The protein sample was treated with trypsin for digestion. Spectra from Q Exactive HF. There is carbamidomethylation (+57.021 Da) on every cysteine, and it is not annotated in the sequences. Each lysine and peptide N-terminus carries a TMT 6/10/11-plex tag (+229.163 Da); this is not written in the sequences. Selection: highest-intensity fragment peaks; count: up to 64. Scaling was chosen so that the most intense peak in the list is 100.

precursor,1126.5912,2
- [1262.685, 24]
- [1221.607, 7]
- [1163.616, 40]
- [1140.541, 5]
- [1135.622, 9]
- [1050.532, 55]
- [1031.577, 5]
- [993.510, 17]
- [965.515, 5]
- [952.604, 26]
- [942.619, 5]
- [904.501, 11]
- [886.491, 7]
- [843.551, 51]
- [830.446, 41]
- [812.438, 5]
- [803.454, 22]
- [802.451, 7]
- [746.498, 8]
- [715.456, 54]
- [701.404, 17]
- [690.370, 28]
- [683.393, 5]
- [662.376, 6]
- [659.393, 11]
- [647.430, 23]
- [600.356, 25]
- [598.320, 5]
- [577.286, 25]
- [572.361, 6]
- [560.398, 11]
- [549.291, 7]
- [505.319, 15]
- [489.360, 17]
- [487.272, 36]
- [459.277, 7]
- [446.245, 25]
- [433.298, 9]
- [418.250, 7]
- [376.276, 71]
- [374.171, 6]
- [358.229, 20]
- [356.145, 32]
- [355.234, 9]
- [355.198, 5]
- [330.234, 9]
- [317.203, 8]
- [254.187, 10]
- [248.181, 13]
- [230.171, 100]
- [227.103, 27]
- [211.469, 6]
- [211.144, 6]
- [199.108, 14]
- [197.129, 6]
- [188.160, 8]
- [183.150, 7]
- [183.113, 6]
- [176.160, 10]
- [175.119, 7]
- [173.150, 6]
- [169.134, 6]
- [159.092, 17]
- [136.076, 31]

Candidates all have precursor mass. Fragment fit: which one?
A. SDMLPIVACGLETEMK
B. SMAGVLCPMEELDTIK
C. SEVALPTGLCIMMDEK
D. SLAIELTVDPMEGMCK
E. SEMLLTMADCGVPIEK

E, sequence SEMLLTMADCGVPIEK.

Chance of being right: 0.99
Labelled peaks:
  230.171 tag ion
  376.276 y1
  715.456 y4
  690.370 b4
  577.286 b3
  446.245 b2
  803.454 b5
  505.319 y2
  904.501 b6
  317.203 b1
  886.491 b6-18
  418.250 a2
  1221.607 b9
  549.291 a3
  662.376 a4
  1031.577 y7